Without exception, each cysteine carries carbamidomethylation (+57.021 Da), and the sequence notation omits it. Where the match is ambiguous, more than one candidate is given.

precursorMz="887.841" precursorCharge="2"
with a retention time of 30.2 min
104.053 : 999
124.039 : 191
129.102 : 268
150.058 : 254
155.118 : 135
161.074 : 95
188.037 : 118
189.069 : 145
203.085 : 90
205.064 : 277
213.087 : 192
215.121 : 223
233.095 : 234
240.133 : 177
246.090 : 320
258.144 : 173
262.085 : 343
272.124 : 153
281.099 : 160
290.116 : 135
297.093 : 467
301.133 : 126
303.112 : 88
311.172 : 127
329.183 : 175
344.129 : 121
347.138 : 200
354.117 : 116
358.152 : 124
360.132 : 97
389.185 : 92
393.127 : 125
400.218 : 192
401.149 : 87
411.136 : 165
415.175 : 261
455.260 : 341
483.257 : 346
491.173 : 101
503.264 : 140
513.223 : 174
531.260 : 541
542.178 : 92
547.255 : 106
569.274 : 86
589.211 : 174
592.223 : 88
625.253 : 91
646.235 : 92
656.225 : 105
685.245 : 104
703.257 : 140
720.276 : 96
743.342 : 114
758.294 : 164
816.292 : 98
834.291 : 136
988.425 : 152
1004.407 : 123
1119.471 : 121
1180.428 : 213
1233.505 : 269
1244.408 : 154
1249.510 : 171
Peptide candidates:
* KEAAMPDMGGMGGMGGM[+15.9949]M (low)
* KEAAMPDMGGMGGMGGMM[+15.9949] (very low)
The peaks do not settle the modification site.
Protein match: Chaperonin GroEL (groL, A0ABD4KMS5) | Protein positions: 527-544 | Taxon: Vibrio anguillarum | Neutral mass: 1773.667 Da
Assigned peaks under the best match:
ion	m/z
imm. M	104.053
y1	150.058
y2-CH4SO	233.095
b2-H2O	240.133
MGG internal	246.090
b2	258.144
GGM[+15.9949] internal	262.085
EAA internal	272.124
y3-CH4SO	290.116
y2	297.093
GGMG internal	303.112
b3-H2O	311.172
b3	329.183
MPD internal	344.129
y4-CH4SO	347.138
y3	354.117
y4-H2O	393.127
b4	400.218
PDMG internal	401.149
y4	411.136
a5	503.264
b5	531.260
y5	542.178
PDMGGM internal	589.211
y7-CH4SO	592.223
y7	656.225
b7	743.342
b10	988.425
b11	1119.471
y13-CH4SO	1180.428
b13	1233.505
y13	1244.408

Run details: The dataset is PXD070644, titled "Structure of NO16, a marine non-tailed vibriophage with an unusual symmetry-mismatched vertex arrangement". Species in the dataset: Vibrio anguillarum and Elsinorevirus NO16. Conditions of this sample: material: SDS-PAGE gel band (60 kDa) of purified phage preparation; extract: in-gel trypsin digestion. Cleaved with trypsin. The instrument in this experiment was Orbitrap Exploris 240; ions were fragmented by HCD.